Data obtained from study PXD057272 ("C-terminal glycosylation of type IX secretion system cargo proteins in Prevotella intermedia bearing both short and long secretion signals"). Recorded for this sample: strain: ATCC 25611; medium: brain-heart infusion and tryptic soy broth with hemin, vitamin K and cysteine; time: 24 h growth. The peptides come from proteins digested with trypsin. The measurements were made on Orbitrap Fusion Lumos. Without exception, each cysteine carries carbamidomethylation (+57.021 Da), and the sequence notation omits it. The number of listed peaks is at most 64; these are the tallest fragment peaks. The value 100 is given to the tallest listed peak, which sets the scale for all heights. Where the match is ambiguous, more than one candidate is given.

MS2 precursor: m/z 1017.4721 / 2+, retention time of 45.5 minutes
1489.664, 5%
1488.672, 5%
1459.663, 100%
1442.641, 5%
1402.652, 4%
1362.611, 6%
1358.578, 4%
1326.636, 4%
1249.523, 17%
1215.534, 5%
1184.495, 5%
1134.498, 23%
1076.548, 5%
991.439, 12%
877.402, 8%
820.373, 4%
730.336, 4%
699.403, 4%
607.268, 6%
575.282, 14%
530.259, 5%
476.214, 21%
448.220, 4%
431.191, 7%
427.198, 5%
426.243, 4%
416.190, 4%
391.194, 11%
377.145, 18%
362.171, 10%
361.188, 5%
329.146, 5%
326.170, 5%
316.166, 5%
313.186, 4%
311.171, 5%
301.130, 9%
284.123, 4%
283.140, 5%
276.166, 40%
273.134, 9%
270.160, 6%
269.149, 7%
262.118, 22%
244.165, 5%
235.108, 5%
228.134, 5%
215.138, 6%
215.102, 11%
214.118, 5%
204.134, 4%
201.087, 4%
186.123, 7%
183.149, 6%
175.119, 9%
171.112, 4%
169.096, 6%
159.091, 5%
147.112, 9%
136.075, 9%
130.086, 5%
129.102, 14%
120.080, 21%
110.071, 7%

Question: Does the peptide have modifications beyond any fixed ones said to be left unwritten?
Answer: Yes, it is modified: methylation on E9.

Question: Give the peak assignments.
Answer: 1459.663 is y13, 276.166 is y2, 1134.498 is y10, 262.118 is internal-FN, 476.214 is b4, 120.080 is immonium F, 377.145 is internal-DFN, 1249.523 is y11, 575.282 is b5, 991.439 is y9, 391.194 is y3, 215.102 is b2, 362.171 is b3, 175.119 is y1, 877.402 is y8, 186.123 is internal-NV-CO, 607.268 is y5, 1362.611 is y12, 311.171 is internal-NVP, 214.118 is internal-NV, 1442.641 is y13-NH3, 326.170 is internal-PLD, 361.188 is internal-FNV, 730.336 is y13^2+, 448.220 is a4, 820.373 is y7

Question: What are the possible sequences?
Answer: VDFNVPLDE(me)NGNVTDDTR, good, 90%

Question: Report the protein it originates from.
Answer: Phosphoglycerate kinase (pgk, A0A2D3L615), residues 17 to 34.

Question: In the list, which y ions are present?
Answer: y1, y2, y3, y5, y7, y8, y9, y10, y11, y12 and y13.